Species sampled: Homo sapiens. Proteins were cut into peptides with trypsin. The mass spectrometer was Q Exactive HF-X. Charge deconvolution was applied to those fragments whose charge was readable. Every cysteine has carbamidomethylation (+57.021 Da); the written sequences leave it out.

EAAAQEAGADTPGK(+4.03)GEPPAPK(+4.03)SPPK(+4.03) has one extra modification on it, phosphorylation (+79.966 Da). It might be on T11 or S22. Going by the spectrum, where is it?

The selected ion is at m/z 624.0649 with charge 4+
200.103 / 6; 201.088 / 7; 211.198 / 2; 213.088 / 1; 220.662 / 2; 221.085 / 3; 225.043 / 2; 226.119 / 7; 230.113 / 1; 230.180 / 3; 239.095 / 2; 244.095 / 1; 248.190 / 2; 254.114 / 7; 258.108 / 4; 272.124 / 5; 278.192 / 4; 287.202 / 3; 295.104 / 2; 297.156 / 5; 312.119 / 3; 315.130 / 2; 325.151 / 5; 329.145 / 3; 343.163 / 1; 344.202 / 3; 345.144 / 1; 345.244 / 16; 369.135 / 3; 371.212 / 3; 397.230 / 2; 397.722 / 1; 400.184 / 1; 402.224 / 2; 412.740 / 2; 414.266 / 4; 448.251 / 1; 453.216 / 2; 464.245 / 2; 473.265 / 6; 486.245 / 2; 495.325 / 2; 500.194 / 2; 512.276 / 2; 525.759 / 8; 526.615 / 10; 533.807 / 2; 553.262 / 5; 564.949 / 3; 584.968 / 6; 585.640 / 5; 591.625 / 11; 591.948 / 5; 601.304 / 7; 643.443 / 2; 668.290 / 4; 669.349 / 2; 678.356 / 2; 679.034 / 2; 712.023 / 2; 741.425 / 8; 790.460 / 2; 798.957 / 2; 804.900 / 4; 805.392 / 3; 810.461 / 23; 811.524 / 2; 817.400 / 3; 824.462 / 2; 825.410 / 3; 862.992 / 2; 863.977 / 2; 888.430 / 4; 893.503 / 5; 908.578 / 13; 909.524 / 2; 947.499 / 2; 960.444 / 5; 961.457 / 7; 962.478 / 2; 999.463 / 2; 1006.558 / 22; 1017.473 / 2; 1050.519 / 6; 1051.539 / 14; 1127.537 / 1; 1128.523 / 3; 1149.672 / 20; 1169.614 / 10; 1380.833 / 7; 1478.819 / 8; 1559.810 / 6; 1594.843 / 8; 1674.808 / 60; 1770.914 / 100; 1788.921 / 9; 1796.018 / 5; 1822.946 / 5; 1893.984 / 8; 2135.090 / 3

Modification at S22 explains y6++ at 371.212, y9+ at 1006.558 and y14+ at 1478.819; modification at T11 does not. The modified site is S22, giving EAAAQEAGADTPGK(+4.03)GEPPAPK(+4.03)S(+79.97)PPK(+4.03).

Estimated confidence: very strong
What each peak is: 200.103 = int AGA, 201.088 = b2+, 230.180 = y2-H2O+, 244.095 = int GAD, 248.190 = y2+, 254.114 = b3-H2O+, 258.108 = int EAG, 272.124 = b3+, 287.202 = int PGK(+4.03), 315.130 = int AGAD, 325.151 = b4-H2O+, 329.145 = int AQE, 343.163 = b4+, 345.144 = int GADT, 345.244 = y3+, 371.212 = y6++, 397.722 = y7-H2O++, 400.184 = int AAQE, 414.266 = y4-H3PO4+, 473.265 = int PGK(+4.03)GE, 495.325 = int PPAPK(+4.03), 643.443 = y6-H3PO4+, 798.957 = y16-H3PO4++, 811.524 = y8-H3PO4+, 862.992 = y18-H3PO4++, 908.578 = y9-H3PO4+, 947.499 = y19++, 1006.558 = y9+, 1380.833 = y14-H3PO4+, 1478.819 = y14+, 1796.018 = y19-H3PO4+, 1822.946 = y18+, 1893.984 = y19+